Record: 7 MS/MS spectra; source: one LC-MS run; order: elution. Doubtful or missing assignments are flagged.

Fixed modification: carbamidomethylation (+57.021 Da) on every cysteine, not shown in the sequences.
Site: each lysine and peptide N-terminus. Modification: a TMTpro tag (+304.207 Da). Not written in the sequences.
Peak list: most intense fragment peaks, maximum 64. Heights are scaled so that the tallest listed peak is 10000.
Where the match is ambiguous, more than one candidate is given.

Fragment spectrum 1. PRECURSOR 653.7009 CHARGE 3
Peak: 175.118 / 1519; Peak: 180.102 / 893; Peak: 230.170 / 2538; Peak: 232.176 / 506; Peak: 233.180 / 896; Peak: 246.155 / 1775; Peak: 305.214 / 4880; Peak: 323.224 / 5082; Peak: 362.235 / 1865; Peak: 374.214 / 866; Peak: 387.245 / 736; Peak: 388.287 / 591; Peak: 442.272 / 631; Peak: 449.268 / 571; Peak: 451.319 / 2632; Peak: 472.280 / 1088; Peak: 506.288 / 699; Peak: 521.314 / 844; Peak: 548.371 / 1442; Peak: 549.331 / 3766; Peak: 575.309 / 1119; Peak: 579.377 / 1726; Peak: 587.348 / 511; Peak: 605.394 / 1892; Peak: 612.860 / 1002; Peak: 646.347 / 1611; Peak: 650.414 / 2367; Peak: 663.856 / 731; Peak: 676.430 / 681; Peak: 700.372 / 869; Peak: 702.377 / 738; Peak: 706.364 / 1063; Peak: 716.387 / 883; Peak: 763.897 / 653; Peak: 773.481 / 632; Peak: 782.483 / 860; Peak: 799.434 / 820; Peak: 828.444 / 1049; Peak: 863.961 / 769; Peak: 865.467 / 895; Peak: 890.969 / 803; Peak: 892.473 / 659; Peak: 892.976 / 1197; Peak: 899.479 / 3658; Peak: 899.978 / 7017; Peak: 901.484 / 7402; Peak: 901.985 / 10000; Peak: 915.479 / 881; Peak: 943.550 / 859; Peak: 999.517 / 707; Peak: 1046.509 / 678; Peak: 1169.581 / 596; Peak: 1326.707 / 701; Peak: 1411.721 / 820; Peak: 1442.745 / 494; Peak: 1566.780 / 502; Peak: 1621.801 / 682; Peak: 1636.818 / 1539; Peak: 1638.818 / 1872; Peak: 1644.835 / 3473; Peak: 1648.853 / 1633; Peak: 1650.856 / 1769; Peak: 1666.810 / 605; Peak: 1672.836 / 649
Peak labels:
- cleaved tag, 305.214
- y1, 451.319
- y3, 605.394
- b1, 362.235
- y2, 548.371
- y7^2+, 472.280
- b13^2+, 706.364
- b5, 716.387
- y7, 943.550
- y14^2+, 799.434
- b13, 1411.721
- y5^2+, 387.245
- b8-17, 999.517
- y4, 676.430
- y5, 773.481
- b10-17, 1169.581
- b4, 587.348
Sequences that fit:
#1 GPAGERGSP[+15.9949]GPAGPK (75%)

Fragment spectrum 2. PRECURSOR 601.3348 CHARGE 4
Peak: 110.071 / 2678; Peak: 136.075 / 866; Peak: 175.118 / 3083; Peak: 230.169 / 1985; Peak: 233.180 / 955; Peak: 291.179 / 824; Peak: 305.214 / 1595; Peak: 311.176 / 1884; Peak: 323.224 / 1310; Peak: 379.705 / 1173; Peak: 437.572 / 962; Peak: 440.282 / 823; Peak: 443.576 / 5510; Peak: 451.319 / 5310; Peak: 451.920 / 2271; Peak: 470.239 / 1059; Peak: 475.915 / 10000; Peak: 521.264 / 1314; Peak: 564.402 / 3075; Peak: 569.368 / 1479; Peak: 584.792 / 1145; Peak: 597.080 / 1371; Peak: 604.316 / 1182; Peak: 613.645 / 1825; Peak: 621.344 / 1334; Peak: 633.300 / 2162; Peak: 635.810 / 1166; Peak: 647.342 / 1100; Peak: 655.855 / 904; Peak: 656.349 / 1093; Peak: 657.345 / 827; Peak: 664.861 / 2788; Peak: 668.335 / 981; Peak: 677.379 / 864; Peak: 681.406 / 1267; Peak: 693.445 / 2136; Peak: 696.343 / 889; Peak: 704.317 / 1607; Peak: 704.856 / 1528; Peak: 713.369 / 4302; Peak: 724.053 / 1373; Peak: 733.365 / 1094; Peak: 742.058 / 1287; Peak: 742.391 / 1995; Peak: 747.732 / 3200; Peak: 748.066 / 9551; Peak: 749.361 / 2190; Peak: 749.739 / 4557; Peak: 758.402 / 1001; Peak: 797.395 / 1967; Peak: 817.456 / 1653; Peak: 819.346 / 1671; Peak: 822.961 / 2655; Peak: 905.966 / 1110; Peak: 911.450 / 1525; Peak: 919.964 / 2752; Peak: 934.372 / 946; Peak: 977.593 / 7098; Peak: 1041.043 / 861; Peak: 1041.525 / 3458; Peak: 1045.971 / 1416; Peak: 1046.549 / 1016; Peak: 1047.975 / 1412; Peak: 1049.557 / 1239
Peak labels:
- b9^3+, 475.915
- y6, 977.593
- y1, 451.319
- b9^2+, 713.369
- b6, 1041.525
- y2, 564.402
- b13^2+, 919.964
- imm H, 110.071
- y12^2+, 822.961
- y3, 693.445
- b11-17^2+, 797.395
- b2^2+, 311.176
- b13^3+, 613.645
- cleaved tag, 305.214
- b9-17^2+, 704.856
- b13-17^2+, 911.450
- precursor-17^4+, 597.080
- b2, 621.344
- b6^2+, 521.264
- y9^2+, 681.406
- b2-17, 604.316
- b3^2+, 379.705
- b8-17^2+, 647.342
- b10-17^2+, 733.365
- b3, 758.402
- internal PGELRN[+0.9840], 668.335
- b8^3+, 437.572
- b8^2+, 655.855
Sequences that fit:
#1 CRHPGELRN[+0.9840]GQVEIK (98%)
Elemental formula: C90[13C]14H174N28[15N]4O30S; Order not fixed by the main ion series: C1-R2, P4-E6, L7-R8, G10-V12

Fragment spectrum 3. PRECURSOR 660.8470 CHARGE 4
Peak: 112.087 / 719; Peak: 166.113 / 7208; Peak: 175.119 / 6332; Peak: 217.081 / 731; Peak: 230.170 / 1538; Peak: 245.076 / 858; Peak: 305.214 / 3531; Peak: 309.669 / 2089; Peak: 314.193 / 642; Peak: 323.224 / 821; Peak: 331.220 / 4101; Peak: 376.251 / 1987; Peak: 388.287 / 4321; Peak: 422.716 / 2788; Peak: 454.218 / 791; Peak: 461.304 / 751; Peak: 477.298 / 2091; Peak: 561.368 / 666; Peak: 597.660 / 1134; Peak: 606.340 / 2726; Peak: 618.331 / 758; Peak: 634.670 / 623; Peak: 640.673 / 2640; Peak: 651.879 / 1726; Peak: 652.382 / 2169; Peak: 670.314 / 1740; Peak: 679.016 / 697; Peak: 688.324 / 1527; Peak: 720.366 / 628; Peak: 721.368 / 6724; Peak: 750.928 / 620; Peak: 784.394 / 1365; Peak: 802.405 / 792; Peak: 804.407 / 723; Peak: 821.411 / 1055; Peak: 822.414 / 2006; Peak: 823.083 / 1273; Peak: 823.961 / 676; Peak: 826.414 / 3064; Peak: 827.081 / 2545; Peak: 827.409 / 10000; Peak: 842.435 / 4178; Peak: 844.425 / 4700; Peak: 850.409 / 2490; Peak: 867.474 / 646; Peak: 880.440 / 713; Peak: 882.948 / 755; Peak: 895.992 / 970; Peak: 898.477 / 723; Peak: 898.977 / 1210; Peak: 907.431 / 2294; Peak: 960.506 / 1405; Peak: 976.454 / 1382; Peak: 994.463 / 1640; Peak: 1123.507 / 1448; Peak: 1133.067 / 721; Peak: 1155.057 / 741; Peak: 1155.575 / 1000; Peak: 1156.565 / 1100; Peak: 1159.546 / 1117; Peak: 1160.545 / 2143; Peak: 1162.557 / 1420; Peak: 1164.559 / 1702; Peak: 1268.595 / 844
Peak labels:
- y2^2+, 166.113
- b4, 721.368
- y1, 175.119
- y7, 844.425
- b10^2+, 842.435
- y2, 331.220
- cleaved tag, 305.214
- y7-18, 826.414
- y7^2+, 422.716
- b3, 606.340
- y14^3+, 640.673
- b5, 850.409
- b6, 907.431
- b2, 477.298
- y5^2+, 309.669
- a5, 822.414
- b1, 376.251
- internal PEATN[+0.9840]R, 670.314
- b7, 994.463
- b8, 1123.507
- y14^2+, 960.506
- b7-18, 976.454
- b11^2+, 898.977
- y13^3+, 597.660
- b16^2+, 1155.575
- y13^2+, 895.992
- internal ED, 245.076
- y5, 618.331
- internal SE, 217.081
- y17^2+, 1133.067
- imm R-17, 112.087
- y15^3+, 679.016
- y11^2+, 823.961
- internal QK, 561.368
- y12^2+, 867.474
- y2-17, 314.193
- y10-17^2+, 750.928
Sequences that fit:
#1 ATEDEGSEQKIPEATN[+0.9840]RR (99%)
Elemental formula: C97[13C]14H184N28[15N]4O41; Order not fixed by the main ion series: Q9-K10, P12-E13, A14-N16

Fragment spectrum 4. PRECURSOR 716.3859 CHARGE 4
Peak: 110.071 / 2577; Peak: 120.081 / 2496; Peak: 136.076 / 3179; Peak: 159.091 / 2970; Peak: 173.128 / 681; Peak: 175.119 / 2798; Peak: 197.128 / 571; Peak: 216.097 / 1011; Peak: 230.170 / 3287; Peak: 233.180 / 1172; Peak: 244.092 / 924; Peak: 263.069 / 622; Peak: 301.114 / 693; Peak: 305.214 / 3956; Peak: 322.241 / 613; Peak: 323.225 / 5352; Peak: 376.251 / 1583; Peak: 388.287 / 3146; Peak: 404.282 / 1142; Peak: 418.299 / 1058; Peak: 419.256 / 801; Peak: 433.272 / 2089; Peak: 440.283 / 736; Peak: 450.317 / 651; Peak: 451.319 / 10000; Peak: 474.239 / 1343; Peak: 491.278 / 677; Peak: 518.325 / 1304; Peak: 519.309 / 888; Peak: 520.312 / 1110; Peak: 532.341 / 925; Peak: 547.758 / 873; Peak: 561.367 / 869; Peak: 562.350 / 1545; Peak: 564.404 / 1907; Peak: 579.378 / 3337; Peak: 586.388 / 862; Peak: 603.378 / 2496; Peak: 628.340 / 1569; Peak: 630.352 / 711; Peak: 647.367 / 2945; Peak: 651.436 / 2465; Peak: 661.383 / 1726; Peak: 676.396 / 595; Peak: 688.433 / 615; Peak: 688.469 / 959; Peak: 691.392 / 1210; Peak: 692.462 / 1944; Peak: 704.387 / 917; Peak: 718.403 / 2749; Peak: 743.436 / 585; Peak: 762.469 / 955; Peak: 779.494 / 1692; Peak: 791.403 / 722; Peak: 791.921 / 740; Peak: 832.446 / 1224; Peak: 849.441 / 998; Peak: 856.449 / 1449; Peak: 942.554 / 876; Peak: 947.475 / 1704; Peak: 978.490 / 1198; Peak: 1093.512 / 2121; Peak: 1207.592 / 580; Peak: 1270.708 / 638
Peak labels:
- y1, 451.319
- cleaved tag, 305.214
- y2, 579.378
- imm W, 159.091
- b4, 718.403
- b7, 1093.512
- b1, 433.272
- y3, 692.462
- b3, 661.383
- y2-17, 562.350
- b9^2+, 856.449
- b6, 978.490
- b5, 849.441
- b2, 532.341
- y2-18, 561.367
- internal KQD, 676.396
Sequences that fit:
#1 QVEGMEDWKQDSQLQK at M+1 (98%)
Elemental formula: C106[13C]21H204N26[15N]6O39S; Order not fixed by the main ion series: W8-K9, Q10-Q13

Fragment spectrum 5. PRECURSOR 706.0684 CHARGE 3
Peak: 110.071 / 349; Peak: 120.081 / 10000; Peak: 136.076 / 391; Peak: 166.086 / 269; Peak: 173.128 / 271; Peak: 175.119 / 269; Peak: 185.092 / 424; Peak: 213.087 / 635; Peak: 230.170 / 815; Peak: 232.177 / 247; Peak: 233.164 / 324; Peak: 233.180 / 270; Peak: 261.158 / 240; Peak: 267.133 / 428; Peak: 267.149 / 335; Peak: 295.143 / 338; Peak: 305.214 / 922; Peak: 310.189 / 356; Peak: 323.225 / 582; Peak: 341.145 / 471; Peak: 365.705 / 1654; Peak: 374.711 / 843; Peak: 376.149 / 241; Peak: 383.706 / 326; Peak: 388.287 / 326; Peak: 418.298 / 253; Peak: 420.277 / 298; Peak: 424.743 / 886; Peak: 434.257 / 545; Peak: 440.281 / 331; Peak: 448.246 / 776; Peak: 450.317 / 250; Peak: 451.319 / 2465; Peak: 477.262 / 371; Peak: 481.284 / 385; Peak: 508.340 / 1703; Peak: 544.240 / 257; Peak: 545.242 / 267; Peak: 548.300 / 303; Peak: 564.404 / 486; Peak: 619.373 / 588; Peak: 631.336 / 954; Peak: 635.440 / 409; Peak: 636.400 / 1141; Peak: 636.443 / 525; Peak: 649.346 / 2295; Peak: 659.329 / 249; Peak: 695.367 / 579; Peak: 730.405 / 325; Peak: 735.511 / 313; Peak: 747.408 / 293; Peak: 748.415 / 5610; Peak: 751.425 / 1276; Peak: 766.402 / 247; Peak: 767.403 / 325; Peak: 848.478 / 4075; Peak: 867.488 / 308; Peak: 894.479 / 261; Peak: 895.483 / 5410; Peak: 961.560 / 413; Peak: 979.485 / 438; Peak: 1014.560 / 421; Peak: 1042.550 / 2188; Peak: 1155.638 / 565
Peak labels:
- imm F, 120.081
- b5, 748.415
- b6, 895.483
- y5, 848.478
- y1, 451.319
- b4, 649.346
- b7, 1042.550
- y2, 508.340
- y4, 751.425
- y3, 636.400
- b4-18, 631.336
- cleaved tag, 305.214
- y5^2+, 424.743
- internal PN[+0.9840], 213.087
- y3-17, 619.373
- b8, 1155.638
- internal PN[+0.9840]Q, 341.145
- internal PN[+0.9840]-28, 185.092
- a7, 1014.560
- y6, 961.560
- y6^2+, 481.284
- b2, 477.262
- y3-17^2+, 310.189
- internal FF, 295.143
- internal FF-28, 267.149
- b5-18, 730.405
- internal FI-28, 233.164
- a6, 867.488
- b3, 548.300
- internal FI, 261.158
Sequences that fit:
#1 GDATVFFILPN[+0.9840]QGK (98%)
Elemental formula: C86[13C]14H156N18[15N]4O27; Order not fixed by the main ion series: G1-D2

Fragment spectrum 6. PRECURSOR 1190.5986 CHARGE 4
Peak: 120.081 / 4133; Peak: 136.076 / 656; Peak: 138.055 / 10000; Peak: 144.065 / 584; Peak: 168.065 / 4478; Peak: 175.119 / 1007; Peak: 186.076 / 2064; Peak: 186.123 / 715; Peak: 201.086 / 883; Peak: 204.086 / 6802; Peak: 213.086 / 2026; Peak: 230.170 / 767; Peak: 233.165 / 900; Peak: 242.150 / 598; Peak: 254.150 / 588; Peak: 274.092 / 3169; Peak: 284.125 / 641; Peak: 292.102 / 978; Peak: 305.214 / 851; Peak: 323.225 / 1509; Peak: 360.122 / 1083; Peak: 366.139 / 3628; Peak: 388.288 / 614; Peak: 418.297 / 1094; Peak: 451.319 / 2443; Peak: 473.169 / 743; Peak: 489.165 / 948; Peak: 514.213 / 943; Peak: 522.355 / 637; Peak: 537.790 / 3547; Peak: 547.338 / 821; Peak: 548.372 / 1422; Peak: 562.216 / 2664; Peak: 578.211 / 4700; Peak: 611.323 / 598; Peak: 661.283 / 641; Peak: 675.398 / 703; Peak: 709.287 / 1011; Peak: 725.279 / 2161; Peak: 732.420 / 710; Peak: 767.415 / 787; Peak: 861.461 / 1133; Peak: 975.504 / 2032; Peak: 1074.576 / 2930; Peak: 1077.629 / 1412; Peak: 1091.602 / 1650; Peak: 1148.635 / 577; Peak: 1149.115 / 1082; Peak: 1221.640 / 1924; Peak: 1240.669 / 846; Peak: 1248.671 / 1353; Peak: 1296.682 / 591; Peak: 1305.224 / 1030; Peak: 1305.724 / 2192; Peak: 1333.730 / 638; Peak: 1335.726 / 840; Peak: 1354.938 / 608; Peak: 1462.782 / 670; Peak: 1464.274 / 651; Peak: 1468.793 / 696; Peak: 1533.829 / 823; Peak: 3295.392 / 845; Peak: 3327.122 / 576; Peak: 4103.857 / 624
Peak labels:
- y5, 578.211
- imm F, 120.081
- b7, 1074.576
- b18^2+ isotope, 1305.724
- y6, 725.279
- b6, 975.504
- b8, 1221.640
- b14^2+, 1091.602
- b17^2+, 1248.671
- b5, 861.461
- b1, 418.297
- internal PDM[+15.9949], 360.122
- b18^2+, 1305.224
- internal PDM[+15.9949]E, 489.165
- y5-64, 514.213
- y2-18, 201.086
- cleaved tag, 305.214
- b11, 1533.829
- b2, 547.338
- b4, 732.420
- b3, 675.398
- b10, 1462.782
- y6-64, 661.283
- b19^2+, 1333.730
Sequences that fit:
#1 LEQGENVFLQATDKNSLLGMEGAN[+0.9840]SIFSGFLLFPDM[+15.9949]EA at M+1 (65%)
#2 LEQGENVFLQATDKN[+0.9840]SLLGMEGANSIFSGFLLFPDM[+15.9949]EA at M+1 (15%)
#3 LEQGENVFLQATDKNSLLGMEGANSIFSGFLLFPDM[+15.9949]EA at M+2 (5%)

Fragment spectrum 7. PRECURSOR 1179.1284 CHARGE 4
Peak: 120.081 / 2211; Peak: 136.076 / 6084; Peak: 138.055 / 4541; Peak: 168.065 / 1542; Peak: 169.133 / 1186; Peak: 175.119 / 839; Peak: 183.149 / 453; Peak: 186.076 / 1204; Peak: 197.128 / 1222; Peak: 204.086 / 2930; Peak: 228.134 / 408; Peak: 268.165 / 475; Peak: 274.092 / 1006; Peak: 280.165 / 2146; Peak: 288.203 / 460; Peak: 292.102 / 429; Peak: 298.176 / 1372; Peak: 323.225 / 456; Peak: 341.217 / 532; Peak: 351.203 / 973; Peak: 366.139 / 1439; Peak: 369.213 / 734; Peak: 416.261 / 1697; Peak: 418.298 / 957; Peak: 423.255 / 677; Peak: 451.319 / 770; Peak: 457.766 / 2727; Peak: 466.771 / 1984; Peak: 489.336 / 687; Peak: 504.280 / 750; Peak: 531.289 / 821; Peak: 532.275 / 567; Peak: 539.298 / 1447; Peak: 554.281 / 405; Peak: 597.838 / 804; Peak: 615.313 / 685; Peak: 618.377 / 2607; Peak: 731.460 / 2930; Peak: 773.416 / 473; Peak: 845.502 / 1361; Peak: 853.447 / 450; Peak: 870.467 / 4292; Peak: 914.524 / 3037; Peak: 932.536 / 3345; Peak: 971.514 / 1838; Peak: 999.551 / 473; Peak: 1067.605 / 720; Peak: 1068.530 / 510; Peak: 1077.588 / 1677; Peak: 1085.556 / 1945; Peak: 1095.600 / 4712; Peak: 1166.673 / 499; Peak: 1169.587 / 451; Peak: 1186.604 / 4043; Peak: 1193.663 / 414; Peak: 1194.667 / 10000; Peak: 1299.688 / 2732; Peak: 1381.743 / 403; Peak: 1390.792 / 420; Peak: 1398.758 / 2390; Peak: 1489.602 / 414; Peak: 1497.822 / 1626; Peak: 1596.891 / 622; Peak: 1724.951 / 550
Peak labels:
- b8, 1194.667
- imm Y, 136.076
- b7, 1095.600
- y7, 870.467
- y10, 1186.604
- b6, 932.536
- b6-18, 914.524
- b4, 731.460
- y11, 1299.688
- b3, 618.377
- y12, 1398.758
- imm F, 120.081
- internal PVT-18, 280.165
- y9, 1085.556
- y8, 971.514
- y3, 416.261
- b7-18, 1077.588
- y13, 1497.822
- internal PVT, 298.176
- b5, 845.502
- internal VP, 197.128
- internal VP-28, 169.133
- b1, 418.298
- y1, 175.119
- y4, 531.289
- internal PVTA, 369.213
- a7, 1067.605
- b2, 489.336
- y14, 1596.891
- internal PVTAY, 532.275
- y15, 1724.951
- y9-17, 1068.530
- a8, 1166.673
- internal GPL, 268.165
- y6, 773.416
- y2, 288.203
- y10-17, 1169.587
- y7-17, 853.447
- b10, 1390.792
- internal LN, 228.134
- internal PLVED, 554.281
Sequences that fit:
#1 LAELNSYVPVTAYTGPLVEDFLSGFQVVVLTNTPLEDQLR at M+1 (98%)
Elemental formula: C210[13C]7H340N48[15N]2O66; Order not fixed by the main ion series: P9-V10, T11-F25, L35-E36

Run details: Derived from Homo sapiens. Proteins were proteolysed with trypsin. Run on Orbitrap Exploris 480, fragmented with HCD.